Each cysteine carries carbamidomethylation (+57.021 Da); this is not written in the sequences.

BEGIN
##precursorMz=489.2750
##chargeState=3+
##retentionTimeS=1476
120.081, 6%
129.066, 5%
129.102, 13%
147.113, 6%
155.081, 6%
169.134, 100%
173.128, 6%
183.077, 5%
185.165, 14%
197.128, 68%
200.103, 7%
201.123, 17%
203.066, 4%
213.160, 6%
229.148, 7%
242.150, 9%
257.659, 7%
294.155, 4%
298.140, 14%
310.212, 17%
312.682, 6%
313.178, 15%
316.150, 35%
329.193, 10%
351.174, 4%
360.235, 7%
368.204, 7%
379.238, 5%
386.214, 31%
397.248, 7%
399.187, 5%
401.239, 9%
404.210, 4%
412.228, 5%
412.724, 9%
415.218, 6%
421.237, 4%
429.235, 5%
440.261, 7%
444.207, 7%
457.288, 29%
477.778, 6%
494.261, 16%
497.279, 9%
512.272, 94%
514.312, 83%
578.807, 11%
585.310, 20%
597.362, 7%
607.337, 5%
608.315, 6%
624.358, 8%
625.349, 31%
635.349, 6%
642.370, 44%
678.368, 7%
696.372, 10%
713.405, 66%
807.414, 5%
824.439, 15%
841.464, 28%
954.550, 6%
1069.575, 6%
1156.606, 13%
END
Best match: PVISDIQAQGPGRK (prob. 99%)
Modified residues: none; Molecular formula: C63H108N20O20; Explained intensity: 81%; Bonds covered: 11 of 13; Precursor neutral mass: 1464.803 Da; Stretches of unproven order: P1-V2, G12-R13
Peak assignments: 129.102 [y1-H2O], 147.113 [y1], 155.081 [int GP], 169.134 [a2], 173.128 [int IS-CO], 185.165 [int VI-CO], 197.128 [b2], 200.103 [int QA], 201.123 [int IS], 203.066 [int SD], 213.160 [int VI], 229.148 [y4++], 242.150 [int IQ], 257.659 [y5++], 298.140 [int ISD-H2O], 310.212 [b3], 313.178 [y6-NH3++], 316.150 [int ISD], 360.235 [y3], 368.204 [int GPGR], 379.238 [b4-H2O], 397.248 [b4], 412.724 [y8-NH3++], 415.218 [int VISD], 421.237 [y8++], 429.235 [int ISDI], 440.261 [y4-NH3], 444.207 [int SDIQ], 457.288 [y4], 477.778 [y9++], 494.261 [b5-H2O], 497.279 [y5-NH3], 512.272 [b5], 514.312 [y5], 578.807 [y11++], 635.349 [y12++], 642.370 [y6], 696.372 [y7-NH3], 713.405 [y7], 841.464 [y8], 954.550 [y9], 1069.575 [y10], 1156.606 [y11]

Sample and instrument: Fragmentation was done with HCD. These are synthetic peptides, not a digest.